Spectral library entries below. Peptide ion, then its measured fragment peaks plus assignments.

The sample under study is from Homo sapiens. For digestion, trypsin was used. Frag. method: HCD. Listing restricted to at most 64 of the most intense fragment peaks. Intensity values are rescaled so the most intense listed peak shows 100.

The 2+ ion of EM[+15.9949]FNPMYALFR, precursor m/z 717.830
101.072(6)
102.056(8) <a1>
104.053(5) <Imm-M>
110.071(9)
120.081(83) <Imm-F>
129.102(8)
130.065(18)
130.087(7)
136.076(25) <Imm-Y>
137.117(5)
143.118(12)
147.113(7)
157.133(5) <int. AL-CO>
159.092(6)
167.082(16)
170.060(6)
171.113(7)
173.129(7)
175.119(18) <y1>
185.092(9)
185.128(7) <int. AL>
195.076(18)
196.061(26)
197.129(6)
199.181(5)
200.140(6)
201.124(10)
213.087(16) <b2-CH4SO>
217.098(6)
217.134(9)
233.165(37) <int. LF-CO>
245.128(7)
259.075(51) <b2-H2O>
261.160(10) <int. LF>
262.119(16) <int. FN>
277.086(23) <b2>
283.143(5)
310.177(5)
322.188(9) <y2>
360.155(5) <b3-CH4SO>
406.145(10) <b3-H2O>
427.231(23)
435.271(11) <y3>
449.235(11) <y7++>
475.164(20)
489.229(8)
506.311(18) <y4>
520.187(7) <b4-H2O>
554.299(23)
617.238(6) <b5-H2O>
669.374(23) <y5>
800.416(11) <y6>
801.405(5)
819.472(10)
836.430(5)
853.453(30)
897.465(100) <y7>
958.500(6)
966.508(5)
1003.588(6)
1011.507(18) <y8>
1022.470(5)
1158.573(23) <y9>
1174.582(11)
Reliability: 99%